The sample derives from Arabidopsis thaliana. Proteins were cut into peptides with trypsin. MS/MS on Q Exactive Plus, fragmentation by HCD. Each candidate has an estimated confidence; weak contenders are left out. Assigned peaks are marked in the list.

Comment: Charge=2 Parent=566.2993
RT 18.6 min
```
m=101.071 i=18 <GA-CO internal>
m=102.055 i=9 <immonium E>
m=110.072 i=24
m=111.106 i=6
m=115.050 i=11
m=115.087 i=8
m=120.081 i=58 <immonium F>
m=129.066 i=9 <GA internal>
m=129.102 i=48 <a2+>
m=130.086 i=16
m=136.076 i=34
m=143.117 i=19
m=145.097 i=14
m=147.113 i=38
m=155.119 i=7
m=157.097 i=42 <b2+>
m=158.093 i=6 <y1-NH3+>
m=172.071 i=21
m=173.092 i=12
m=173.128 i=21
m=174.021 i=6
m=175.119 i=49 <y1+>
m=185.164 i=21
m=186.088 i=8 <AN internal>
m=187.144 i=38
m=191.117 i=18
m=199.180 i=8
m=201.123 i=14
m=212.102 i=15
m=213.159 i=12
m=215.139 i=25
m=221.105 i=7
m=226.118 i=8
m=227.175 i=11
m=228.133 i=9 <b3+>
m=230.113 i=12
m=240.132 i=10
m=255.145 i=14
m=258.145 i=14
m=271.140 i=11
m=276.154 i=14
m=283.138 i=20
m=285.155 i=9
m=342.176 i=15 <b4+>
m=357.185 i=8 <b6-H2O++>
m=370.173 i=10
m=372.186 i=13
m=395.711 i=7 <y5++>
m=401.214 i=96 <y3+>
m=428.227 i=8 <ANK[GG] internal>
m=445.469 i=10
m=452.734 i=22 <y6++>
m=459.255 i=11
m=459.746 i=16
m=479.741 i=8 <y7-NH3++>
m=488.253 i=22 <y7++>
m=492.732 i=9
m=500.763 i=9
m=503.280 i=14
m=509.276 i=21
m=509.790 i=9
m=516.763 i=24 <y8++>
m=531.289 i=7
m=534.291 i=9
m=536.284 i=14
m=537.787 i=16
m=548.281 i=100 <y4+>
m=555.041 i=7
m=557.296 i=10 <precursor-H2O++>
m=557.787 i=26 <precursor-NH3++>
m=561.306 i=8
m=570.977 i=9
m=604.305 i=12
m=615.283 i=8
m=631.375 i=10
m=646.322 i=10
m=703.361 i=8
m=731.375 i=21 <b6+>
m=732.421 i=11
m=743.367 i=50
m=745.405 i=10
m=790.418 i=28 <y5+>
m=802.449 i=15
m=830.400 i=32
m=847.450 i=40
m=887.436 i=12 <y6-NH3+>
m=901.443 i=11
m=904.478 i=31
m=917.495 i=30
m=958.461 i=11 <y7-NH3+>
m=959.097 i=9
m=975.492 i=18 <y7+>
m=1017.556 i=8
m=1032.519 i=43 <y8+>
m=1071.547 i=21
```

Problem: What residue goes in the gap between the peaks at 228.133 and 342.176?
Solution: Between the peaks lies a gap of 114.043, matching asparagine (N), for which the residue mass is 114.043.

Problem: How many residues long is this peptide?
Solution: A total of 9 residues.

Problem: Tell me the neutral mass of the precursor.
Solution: Computed: 1130.584 Da. Method: (m/z − 1.00728) × 2.

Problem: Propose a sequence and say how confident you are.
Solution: VGANK[GG]FPER (confidence 0.99)